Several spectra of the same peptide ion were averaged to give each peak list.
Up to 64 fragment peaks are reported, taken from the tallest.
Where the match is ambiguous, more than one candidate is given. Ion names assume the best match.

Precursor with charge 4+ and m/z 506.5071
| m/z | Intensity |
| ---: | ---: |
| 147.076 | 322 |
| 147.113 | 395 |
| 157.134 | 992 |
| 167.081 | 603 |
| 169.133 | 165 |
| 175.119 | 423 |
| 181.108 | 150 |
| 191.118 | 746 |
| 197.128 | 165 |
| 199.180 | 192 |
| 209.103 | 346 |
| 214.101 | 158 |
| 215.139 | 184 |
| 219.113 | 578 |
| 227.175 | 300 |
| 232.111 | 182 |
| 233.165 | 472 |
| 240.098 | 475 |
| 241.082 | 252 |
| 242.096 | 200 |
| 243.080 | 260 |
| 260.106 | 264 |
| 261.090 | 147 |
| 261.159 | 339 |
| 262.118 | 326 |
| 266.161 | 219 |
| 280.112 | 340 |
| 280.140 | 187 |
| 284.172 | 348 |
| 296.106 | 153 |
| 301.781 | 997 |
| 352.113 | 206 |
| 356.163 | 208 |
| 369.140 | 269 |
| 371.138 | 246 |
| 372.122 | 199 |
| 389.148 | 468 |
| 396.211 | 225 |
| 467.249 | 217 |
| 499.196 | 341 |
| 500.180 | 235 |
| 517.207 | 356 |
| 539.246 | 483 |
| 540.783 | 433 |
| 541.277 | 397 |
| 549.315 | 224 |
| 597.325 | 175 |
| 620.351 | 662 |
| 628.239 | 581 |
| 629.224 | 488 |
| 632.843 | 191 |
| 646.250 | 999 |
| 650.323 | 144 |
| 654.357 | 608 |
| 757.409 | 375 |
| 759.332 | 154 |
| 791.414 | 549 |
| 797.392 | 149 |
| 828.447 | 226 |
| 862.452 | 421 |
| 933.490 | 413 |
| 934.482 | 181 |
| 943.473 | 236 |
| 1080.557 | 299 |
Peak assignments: 147.113 = y1 | 181.108 = internal AH-CO | 191.118 = internal FA-CO | 209.103 = internal AH | 219.113 = internal FA | 232.111 = a2 | 233.165 = internal IF-CO | 242.096 = b2-H2O | 243.080 = b2-NH3 | 260.106 = b2 | 261.090 = internal ME | 261.159 = internal IF | 266.161 = y2-H2O | 280.140 = internal AAH | 284.172 = y2 | 371.138 = b3-H2O | 372.122 = b3-NH3 | 389.148 = b3 | 396.211 = y6^2 | 467.249 = y8^2 | 499.196 = b4-H2O | 500.180 = b4-NH3 | 517.207 = b4 | 540.783 = y9^2 | 541.277 = y4 | 597.325 = y10^2 | 628.239 = b5-H2O | 629.224 = b5-NH3 | 632.843 = y11^2 | 646.250 = b5 | 654.357 = y5 | 759.332 = b6 | 791.414 = y6 | 797.392 = b14-H2O^2 | 862.452 = y7 | 933.490 = y8 | 934.482 = y8+i | 1080.557 = y9
Shortlist: {"QMEQELAIFAAHLEQHK": "99%"}
PTMs: none
Elemental formula: C89H139N25O27S
Theoretical neutral mass: 2021.9993 Da
Explained intensity: 59%
Cleavages seen: 14 of 16
From protein: DNA replication terminus site-binding protein (tus, P16525)
Taxon: Escherichia coli
Stretches of unproven order: Q1-M2, E14-Q15

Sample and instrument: The biological material was derived from Escherichia coli. The spectra were recorded with HCD fragmentation.